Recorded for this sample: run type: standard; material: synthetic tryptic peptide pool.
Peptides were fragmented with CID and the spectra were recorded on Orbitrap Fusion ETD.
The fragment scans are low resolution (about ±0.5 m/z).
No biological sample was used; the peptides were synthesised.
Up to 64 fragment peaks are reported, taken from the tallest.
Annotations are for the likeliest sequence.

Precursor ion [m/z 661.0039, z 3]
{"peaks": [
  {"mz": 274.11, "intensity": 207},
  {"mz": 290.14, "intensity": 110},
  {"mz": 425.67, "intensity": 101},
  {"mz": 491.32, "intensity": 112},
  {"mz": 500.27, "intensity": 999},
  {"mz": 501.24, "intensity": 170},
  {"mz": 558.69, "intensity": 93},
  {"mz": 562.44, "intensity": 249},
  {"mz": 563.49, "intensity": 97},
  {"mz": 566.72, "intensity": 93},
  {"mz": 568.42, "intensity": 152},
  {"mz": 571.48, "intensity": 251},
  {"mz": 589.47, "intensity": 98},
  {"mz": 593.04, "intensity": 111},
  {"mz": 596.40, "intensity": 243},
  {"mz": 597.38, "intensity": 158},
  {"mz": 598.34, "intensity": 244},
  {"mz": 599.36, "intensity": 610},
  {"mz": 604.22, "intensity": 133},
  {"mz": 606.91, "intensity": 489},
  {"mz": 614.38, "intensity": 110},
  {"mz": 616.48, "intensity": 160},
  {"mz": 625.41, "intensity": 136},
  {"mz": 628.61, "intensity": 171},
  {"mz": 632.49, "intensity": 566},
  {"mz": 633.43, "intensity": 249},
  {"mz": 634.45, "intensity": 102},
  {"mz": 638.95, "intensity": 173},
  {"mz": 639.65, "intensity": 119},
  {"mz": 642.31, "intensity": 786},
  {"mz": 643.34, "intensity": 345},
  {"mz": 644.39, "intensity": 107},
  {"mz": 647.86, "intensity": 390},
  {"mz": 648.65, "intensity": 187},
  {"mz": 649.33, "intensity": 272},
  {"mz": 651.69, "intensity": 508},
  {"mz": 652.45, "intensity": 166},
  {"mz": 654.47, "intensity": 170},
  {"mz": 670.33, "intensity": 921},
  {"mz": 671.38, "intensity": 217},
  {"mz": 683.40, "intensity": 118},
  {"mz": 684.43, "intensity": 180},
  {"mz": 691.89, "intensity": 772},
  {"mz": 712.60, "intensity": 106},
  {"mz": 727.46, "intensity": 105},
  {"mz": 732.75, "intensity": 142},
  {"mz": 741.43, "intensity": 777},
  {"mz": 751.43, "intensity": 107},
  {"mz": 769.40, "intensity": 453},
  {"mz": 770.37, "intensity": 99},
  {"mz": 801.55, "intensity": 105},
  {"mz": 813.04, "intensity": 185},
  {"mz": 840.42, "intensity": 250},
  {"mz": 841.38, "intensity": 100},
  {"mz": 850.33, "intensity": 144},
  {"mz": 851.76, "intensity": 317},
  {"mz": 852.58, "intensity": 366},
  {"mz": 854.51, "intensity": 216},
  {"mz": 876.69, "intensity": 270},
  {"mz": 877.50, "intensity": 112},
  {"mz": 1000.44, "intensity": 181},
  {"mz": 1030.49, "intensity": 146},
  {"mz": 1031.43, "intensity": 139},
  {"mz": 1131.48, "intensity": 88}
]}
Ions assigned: 274.11 = y2+ +VR; 500.27 = y4+ +PE; 599.36 = y5+ +V; 670.33 = y6+ +A; 769.40 = y7+ +V; 840.42 = y8+ +A; 1000.44 = y9+ +C[+57.0215]; 1131.48 = y10+ +M; 566.72 = y10++; 684.43 = y12++ +HV; 813.04 = y14++ +WA; 614.38 = b5+; 850.33 = b7+ +HV; 425.67 = b7++; 491.32 = b8++ +M; 571.48 = b9++ +C[+57.0215]; 606.91 = b10++ +A; 691.89 = b12++ +VA; 741.43 = b13++ +V; 854.51 = b15++ +PE; 751.43 = y7-H2O+ or b6+; 501.24 = y4+ isotope; 671.38 = y6+ isotope; 770.37 = y7+ isotope; 841.38 = y8+ isotope
Putative peptide: NNKWAHVMC[+57.0215]AVAVPEVR
P(correct): 0.99
Theoretical neutral mass: 1979.9822 Da
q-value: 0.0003
Residues the ladder does not order: N1-K3, W4-A5, H6-V7, P14-E15, V16-R17